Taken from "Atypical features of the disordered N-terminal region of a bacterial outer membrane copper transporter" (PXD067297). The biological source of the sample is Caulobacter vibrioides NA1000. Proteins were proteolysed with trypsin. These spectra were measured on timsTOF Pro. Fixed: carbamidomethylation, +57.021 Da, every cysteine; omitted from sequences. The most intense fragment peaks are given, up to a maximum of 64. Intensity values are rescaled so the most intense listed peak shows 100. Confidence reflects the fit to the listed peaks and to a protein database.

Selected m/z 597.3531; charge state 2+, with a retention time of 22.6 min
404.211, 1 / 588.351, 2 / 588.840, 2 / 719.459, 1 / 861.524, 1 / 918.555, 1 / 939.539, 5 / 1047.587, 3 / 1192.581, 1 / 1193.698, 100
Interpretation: PRPLAAIAAGEK
Assignment confidence: 90%
PTMs: none; Explained intensity: 91%; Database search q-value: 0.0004; Protein match: Glutamate 5-kinase (proB, B8GYI6); Position in protein: 250-261; Protein's organism: Caulobacter vibrioides
Fragment ions:
m/z 404.211: y_4
m/z 588.840: p-NH3++
m/z 861.524: b_9
m/z 1047.587: b_11
m/z 1193.698: p